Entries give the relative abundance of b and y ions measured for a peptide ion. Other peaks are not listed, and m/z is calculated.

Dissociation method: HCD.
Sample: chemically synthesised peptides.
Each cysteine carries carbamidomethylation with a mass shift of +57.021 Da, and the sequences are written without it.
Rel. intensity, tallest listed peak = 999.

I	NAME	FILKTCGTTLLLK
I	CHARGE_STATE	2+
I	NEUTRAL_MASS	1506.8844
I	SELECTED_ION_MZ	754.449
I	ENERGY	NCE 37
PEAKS
147.113	616 [y1]
260.197	454 [y2]
261.160	999 [b2]
373.281	211 [y3]
374.244	56 [b3]
486.365	127 [y4]
567.831	222 [y10^2+]
587.413	45 [y5]
603.386	104 [b5]
624.373	102 [y11^2+]
688.460	40 [y6]
745.482	140 [y7]
905.512	318 [y8]
1006.560	615 [y9]
1022.534	146 [b9]
1134.655	229 [y10]
1247.739	161 [y11]
1248.702	113 [b11]

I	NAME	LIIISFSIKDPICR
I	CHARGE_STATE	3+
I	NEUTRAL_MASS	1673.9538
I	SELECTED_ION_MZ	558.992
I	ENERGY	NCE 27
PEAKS
175.119	5 [y1]
227.175	202 [b2]
340.259	29 [b3]
453.344	4 [b4]
545.286	136 [y4]
568.300	30 [y9^2+]
611.816	203 [y10^2+]
660.313	29 [y5]
668.358	265 [y11^2+]
724.900	999 [y12^2+]
781.442	89 [y13^2+]
788.408	41 [y6]
901.492	13 [y7]
988.524	14 [y8]
1222.625	18 [y10]

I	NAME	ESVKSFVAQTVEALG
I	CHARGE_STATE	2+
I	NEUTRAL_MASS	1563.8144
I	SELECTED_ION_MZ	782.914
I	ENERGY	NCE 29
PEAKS
189.123	477 [y2]
217.082	39 [b2]
260.160	136 [y3]
316.150	69 [b3]
389.203	107 [y4]
389.211	107 [b7^2+]
444.245	47 [b4]
488.759	272 [b9^2+]
531.277	90 [b5]
539.282	963 [b10^2+]
588.817	319 [b11^2+]
589.319	117 [y6]
653.338	999 [b12^2+]
678.346	109 [b6]
688.856	435 [b13^2+]
745.398	77 [b14^2+]
777.414	439 [b7]
848.451	322 [b8]
976.510	375 [b9]
1077.557	414 [b10]
1176.626	174 [b11]
1305.668	151 [b12]
1376.706	227 [b13]

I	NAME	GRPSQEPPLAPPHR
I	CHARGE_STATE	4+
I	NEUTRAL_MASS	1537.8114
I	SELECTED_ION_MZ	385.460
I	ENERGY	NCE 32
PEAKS
175.119	339 [y1]
205.119	24 [y3^2+]
214.130	270 [b2]
253.645	245 [y4^2+]
263.157	87 [y7^3+]
263.640	36 [b5^2+]
289.164	29 [y5^2+]
295.508	134 [y8^3+]
311.183	37 [b3]
312.178	135 [y2]
328.162	66 [b6^2+]
376.688	34 [b7^2+]
381.209	31 [y10^3+]
394.232	245 [y7^2+]
398.215	198 [b4]
409.231	405 [y3]
425.214	27 [b8^2+]
442.759	254 [y8^2+]
481.756	13 [b9^2+]
506.283	999 [y4]
507.280	298 [y9^2+]
526.273	477 [b5]
571.309	30 [y10^2+]
577.320	807 [y5]
655.316	398 [b6]
690.405	428 [y6]
787.457	330 [y7]

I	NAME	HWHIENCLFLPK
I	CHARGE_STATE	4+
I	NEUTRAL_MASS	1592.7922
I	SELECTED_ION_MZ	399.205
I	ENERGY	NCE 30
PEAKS
147.113	195 [y1]
244.166	999 [y2]
287.648	16 [b4^2+]
324.146	63 [b2]
352.169	148 [b5^2+]
357.250	111 [y3]
409.191	362 [b6^2+]
461.204	108 [b3]
486.252	10 [y11^3+]
489.206	215 [b7^2+]
504.318	187 [y4]
545.748	12 [b8^2+]
574.288	40 [b4]
703.331	60 [b5]
817.374	81 [b6]
977.405	13 [b7]

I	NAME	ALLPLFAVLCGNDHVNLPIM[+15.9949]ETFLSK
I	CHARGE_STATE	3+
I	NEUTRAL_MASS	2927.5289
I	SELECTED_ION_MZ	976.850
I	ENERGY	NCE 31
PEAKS
147.113	59 [y1]
185.128	999 [b2]
234.145	173 [y2]
298.213	240 [b3]
347.229	149 [y3]
395.265	128 [b4]
494.297	65 [y4]
508.349	59 [b5]
541.284	75 [y9^2+]
595.345	122 [y5]
655.418	79 [b6]
724.388	45 [y6]
726.455	33 [b7]
871.423	54 [y7]
995.972	228 [y17^2+]
1052.514	227 [y18^2+]
1081.560	428 [y9]
1102.048	148 [y19^2+]
1137.567	168 [y20^2+]
1194.644	87 [y10]
1267.643	76 [y22^2+]
1308.687	235 [y11]
1316.169	145 [y23^2+]
1407.755	60 [y12]

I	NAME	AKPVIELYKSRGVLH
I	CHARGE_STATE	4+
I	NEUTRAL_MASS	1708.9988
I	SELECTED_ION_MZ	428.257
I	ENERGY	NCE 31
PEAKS
156.077	999 [y1]
200.139	137 [b2]
269.161	82 [y2]
334.696	17 [y6^2+]
358.214	18 [y9^3+]
396.261	14 [b4]
398.743	67 [y7^2+]
429.259	24 [b11^3+]
438.922	40 [y11^3+]
471.945	22 [y12^3+]
480.275	129 [y8^2+]
504.296	601 [y13^3+]
536.817	177 [y9^2+]
601.338	242 [y10^2+]
657.880	593 [y11^2+]
668.384	87 [y6]
707.414	210 [y12^2+]
755.941	13 [y13^2+]
796.479	69 [y7]
959.542	53 [y8]
1072.626	32 [y9]

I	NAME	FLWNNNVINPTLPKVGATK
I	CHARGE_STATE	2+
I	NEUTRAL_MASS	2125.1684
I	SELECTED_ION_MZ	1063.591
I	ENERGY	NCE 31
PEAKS
147.113	28 [y1]
248.160	55 [y2]
261.160	83 [b2]
319.198	33 [y3]
376.219	237 [y4]
447.239	49 [b3]
475.287	134 [y5]
561.282	54 [b4]
675.325	50 [b5]
700.435	999 [y7]
783.454	10 [y15^2+]
789.368	71 [b6]
813.519	108 [y8]
840.476	40 [y16^2+]
888.436	144 [b7]
914.567	46 [y9]
933.515	88 [y17^2+]
990.539	23 [b18^2+]
1001.520	56 [b8]
1011.620	665 [y10]
1115.563	43 [b9]
1125.663	360 [y11]
1238.747	323 [y12]
1313.664	9 [b11]
1337.815	67 [y13]
1426.748	11 [b12]
1451.858	38 [y14]
1565.901	38 [y15]
1679.944	11 [y16]

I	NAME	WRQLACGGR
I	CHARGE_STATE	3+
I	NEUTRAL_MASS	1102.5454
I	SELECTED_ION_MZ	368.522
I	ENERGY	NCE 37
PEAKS
175.119	999 [y1]
225.100	20 [y4^2+]
289.162	155 [y3]
328.187	45 [b5^2+]
343.188	126 [b2]
449.193	165 [y4]
459.240	29 [y8^2+]
471.246	119 [b3]
520.230	47 [y5]
584.330	55 [b4]
655.367	115 [b5]

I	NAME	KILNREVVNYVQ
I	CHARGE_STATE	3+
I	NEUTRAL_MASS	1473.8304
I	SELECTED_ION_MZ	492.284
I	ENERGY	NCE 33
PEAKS
147.076	999 [y1]
242.186	24 [b2]
246.145	44 [y2]
355.270	10 [b3]
377.732	13 [b6^2+]
427.266	56 [b7^2+]
476.801	89 [b8^2+]
533.822	440 [b9^2+]
615.354	221 [b10^2+]
664.888	24 [b11^2+]
754.457	14 [b6]
853.525	28 [b7]
952.594	30 [b8]
1066.637	66 [b9]
1229.700	34 [b10]

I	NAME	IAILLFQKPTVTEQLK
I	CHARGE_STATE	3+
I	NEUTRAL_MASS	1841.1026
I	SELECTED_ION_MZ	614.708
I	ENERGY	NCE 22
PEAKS
147.113	47 [y1]
185.128	519 [b2]
260.197	15 [y2]
298.213	416 [b3]
359.211	13 [y6^2+]
411.297	318 [b4]
458.261	134 [y8^2+]
464.305	31 [b8^2+]
517.298	32 [y4]
522.308	96 [y9^2+]
524.381	166 [b5]
586.338	111 [y10^2+]
618.346	47 [y5]
659.872	819 [y11^2+]
671.449	41 [b6]
716.414	999 [y12^2+]
717.414	330 [y6]
772.956	788 [y13^2+]
799.508	40 [b7]
818.462	23 [y7]
829.498	846 [y14^2+]
865.017	369 [y15^2+]
915.515	154 [y8]
1043.609	18 [y9]

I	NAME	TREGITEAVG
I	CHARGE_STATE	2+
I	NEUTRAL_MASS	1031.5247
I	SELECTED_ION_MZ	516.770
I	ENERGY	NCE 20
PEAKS
175.108	191 [y2]
246.145	29 [y3]
258.156	12 [b2]
329.680	5 [b6^2+]
375.187	9 [y4]
387.199	3 [b3]
394.201	95 [b7^2+]
429.719	999 [b8^2+]
476.235	16 [y5]
479.254	519 [b9^2+]
557.304	48 [b5]
658.352	28 [b6]
775.383	4 [y8]
787.394	92 [b7]
858.432	692 [b8]
957.500	2 [b9]